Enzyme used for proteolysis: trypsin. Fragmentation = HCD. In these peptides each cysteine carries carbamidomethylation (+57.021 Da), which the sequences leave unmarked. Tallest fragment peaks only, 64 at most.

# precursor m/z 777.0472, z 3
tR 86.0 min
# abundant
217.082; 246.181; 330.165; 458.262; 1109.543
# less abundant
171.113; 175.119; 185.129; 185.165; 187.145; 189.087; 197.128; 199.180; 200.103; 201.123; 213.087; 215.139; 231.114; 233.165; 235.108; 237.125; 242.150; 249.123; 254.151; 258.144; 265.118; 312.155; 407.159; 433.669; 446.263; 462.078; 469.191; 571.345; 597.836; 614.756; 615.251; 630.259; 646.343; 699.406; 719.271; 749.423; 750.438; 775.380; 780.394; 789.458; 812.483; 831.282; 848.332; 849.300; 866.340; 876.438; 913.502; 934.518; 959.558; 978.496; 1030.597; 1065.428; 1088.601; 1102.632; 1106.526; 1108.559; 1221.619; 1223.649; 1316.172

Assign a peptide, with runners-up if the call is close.
1) CTDLDNFAQYAAFLQIPDVK (prob. 0.99)

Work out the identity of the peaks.
246.181 → y2
312.155 → internal PDV
330.165 → internal TDL
458.262 → y4
571.345 → y5
699.406 → y6
719.271 → b6
812.483 → y7
848.332 → b7-H2O
849.300 → b7-NH3
866.340 → b7
959.558 → y8
1030.597 → y9
1065.428 → b9

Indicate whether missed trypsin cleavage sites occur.
Zero missed sites.

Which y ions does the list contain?
y2, y4, y5, y6, y7, y8 and y9.

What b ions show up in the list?
b6, b7 and b9.

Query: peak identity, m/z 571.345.
It is y5 at m/z 571.345: the last 5 residues (IPDVK), charge 1+.